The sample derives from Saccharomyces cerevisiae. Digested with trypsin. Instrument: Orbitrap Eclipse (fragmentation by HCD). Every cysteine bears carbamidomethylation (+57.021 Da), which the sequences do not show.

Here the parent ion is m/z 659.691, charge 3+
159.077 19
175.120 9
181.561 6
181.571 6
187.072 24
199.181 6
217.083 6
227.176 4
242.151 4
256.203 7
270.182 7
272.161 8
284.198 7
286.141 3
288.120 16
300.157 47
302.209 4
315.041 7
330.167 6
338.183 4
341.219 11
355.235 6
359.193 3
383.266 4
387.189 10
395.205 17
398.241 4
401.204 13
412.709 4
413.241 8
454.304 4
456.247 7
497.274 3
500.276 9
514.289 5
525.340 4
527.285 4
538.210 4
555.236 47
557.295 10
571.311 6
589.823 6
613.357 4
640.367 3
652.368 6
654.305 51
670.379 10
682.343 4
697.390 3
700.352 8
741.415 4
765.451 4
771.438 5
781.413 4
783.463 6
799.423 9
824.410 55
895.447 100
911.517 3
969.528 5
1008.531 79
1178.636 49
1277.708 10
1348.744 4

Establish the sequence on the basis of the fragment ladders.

Precursor at m/z 659.691 and 3+, hence neutral mass 1976.051 Da.

y-ion ladder, read starting at the C-terminus, from H2O plus a proton (19.018):
y1 175.120: +156.102 = R
y2 338.183: +163.063 = Y
y3 395.205: +57.022 = G
y4 555.236: +160.031 = C(+57.02)
y5 654.305: +99.069 = V
y? 824.410: +170.105 = a mass that would fit A + V, or G + L/I
y? 895.447: +71.037 = A
y? 1008.531: +113.084 = L/I
y? 1178.636: +170.105 = a mass that would fit A + V, or G + L/I
y? 1277.708: +99.072 = V
y? 1348.744: +71.036 = A
Delta mass, final y ion to intact peptide (MH+): 628.31 = residues left unassigned

b series from the N-terminal end, starting value H+ (1.007):
b? 187.072: +186.065 = a mass that would fit W, or A + D, or E + G
b? 300.157: +113.085 = L/I
b? 413.241: +113.084 = L/I
b? 514.289: +101.048 = T
b? 700.352: +186.063 = a mass that would fit W, or A + D, or E + G
b? 799.423: +99.071 = V
b? 969.528: +170.105 = a mass that would fit A + V, or G + L/I

Joining the ladders at b 514.289 and y 1348.744: 115.03 = D

From these steps alone: {186.065}LLTDAV{170.105}LA{170.105}VCGYR. Read L as L or I.

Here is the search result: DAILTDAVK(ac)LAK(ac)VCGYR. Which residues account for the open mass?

- DA: calculated 186.064, observed 186.065
- K(ac): calculated 170.106, observed 170.105
- K(ac): calculated 170.106, observed 170.105
Its calculated mass is 1976.040 Da, and the precursor gives 1976.051.

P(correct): 90%
Interpreted peaks:
a2 159.077
y1 175.120
b2 187.072
internal IL-CO 199.181
internal TD 217.083
internal IL 227.176
internal AK(ac) 242.151
internal K(ac)L-CO 256.203
internal VK(ac) 270.182
a3 272.161
internal K(ac)L 284.198
internal DAV 286.141
internal TDA 288.120
b3 300.157
internal LTD 330.167
y2 338.183
internal AVK(ac) 341.219
internal K(ac)LA 355.235
internal VK(ac)L 383.266
internal TDAV 387.189
y3 395.205
internal LTDA 401.204
y6(2+) 412.709
b4 413.241
internal AVK(ac)L 454.304
internal DAVK(ac) 456.247
b5 514.289
internal K(ac)LAK(ac) 525.340
y4-NH3 538.210
y4 555.236
y9(2+) 589.823
y5 654.305
b7-H2O 682.343
b7 700.352
b8-H2O 781.413
b8 799.423
y6 824.410
y7 895.447
b9 969.528
y8 1008.531
y9 1178.636
y10 1277.708
y11 1348.744